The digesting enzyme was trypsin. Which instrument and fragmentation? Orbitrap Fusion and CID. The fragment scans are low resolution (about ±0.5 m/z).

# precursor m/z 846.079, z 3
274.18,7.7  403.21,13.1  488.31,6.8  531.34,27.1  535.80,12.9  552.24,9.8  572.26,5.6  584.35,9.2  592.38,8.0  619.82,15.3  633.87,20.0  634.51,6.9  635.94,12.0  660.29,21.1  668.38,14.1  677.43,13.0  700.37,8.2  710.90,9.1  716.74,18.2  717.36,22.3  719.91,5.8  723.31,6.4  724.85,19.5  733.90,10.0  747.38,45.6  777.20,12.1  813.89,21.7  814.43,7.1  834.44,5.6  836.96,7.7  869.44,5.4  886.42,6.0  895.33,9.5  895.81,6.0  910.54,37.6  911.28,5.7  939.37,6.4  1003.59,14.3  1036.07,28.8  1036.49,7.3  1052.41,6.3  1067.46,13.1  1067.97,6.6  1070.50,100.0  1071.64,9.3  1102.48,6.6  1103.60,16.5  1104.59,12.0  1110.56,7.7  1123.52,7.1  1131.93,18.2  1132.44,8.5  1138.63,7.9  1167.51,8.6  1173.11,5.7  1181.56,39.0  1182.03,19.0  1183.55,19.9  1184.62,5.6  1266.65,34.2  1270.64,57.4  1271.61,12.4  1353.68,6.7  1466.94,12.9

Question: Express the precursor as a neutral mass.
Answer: 2535.215 Da [(m/z − 1.00728) × 3].

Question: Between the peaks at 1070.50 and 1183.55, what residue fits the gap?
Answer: Observed 113.05, residue mass 113.08, matched to leucine or isoleucine (L/I).

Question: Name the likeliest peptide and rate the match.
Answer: AVVKPVEGAGSDGVSIC(+57.02)YSEQEVR
Match confidence: near certain, 99%

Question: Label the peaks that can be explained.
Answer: {"y(2)": 274.18, "y(3)": 403.21, "y(4)": 531.34, "y(8) 2+": 535.80, "b(13) 2+": 584.35, "y(9) 2+": 592.38, "b(14) 2+": 633.87, "y(10) 2+": 635.94, "y(5)": 660.29, "b(15)-H2O 2+": 668.38, "b(15) 2+": 677.43, "b(7)": 723.31, "b(16)-H2O 2+": 724.85, "b(16) 2+": 733.90, "y(6)": 747.38, "b(17) 2+": 813.89, "b(18)-H2O 2+": 886.42, "b(18) 2+": 895.33, "y(7)": 910.54, "b(20) 2+": 1003.59, "y(8)-H2O": 1052.41, "b(21) 2+": 1067.46, "y(8)": 1070.50, "y(8) 13C": 1071.64, "b(12)": 1110.56, "b(22) 2+": 1131.93, "b(13)": 1167.51, "b(23) 2+": 1181.56, "y(9)": 1183.55, "y(9) 13C": 1184.62, "b(14)": 1266.65, "y(10)": 1270.64, "y(10) 13C": 1271.61, "b(15)": 1353.68, "b(16)": 1466.94}

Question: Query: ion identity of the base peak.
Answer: Ion y(8) is the peak at m/z 1070.50: the last 8 residues (CYSEQEVR), charge 1+.

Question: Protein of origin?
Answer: ATP-grasp domain-containing protein (AB1Y20_018302, A0AB34JRC0), residues 319 to 342.

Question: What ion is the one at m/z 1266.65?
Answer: You are looking at b(14) at m/z 1266.65, which corresponds to the first 14 residues (AVVKPVEGAGSDGV), charge 1+.